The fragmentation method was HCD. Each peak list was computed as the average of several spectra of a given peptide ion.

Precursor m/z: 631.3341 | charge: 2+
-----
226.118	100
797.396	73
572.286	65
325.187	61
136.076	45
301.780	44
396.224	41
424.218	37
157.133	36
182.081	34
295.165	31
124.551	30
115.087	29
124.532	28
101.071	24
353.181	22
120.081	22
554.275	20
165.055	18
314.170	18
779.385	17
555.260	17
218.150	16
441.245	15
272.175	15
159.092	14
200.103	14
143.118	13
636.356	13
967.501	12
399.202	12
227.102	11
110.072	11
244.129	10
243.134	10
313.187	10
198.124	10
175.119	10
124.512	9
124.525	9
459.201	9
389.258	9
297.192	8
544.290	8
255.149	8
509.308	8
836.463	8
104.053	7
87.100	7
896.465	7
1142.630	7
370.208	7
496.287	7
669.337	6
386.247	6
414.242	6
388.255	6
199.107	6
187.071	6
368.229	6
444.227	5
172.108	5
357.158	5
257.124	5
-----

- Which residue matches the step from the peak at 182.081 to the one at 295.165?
  The spacing comes out at 113.084. That corresponds to leucine or isoleucine (L/I), residue mass 113.084.

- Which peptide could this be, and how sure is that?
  {"QAGIAMPQVAIY": 0.99}

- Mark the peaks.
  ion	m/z
y1	182.081
y2	295.165
b2	200.103
b3	257.124
b4	370.208
b5	441.245
b6	572.286
b7	669.337
b8	797.396
b9	896.465
b10	967.501
b4-NH3	353.181
b5-NH3	424.218
b6-H2O	554.275
b6-NH3	555.260
b8-H2O	779.385
a1	101.071
a2	172.108
a6	544.290
int AGIA	313.187
int PQV	325.187
int MPQ	357.158
int PQVA	396.224
int PQVAI	509.308
imm(M)	104.053
imm(Y)	136.076

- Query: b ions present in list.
  b2, b3, b4, b5, b6, b7, b8, b9 and b10.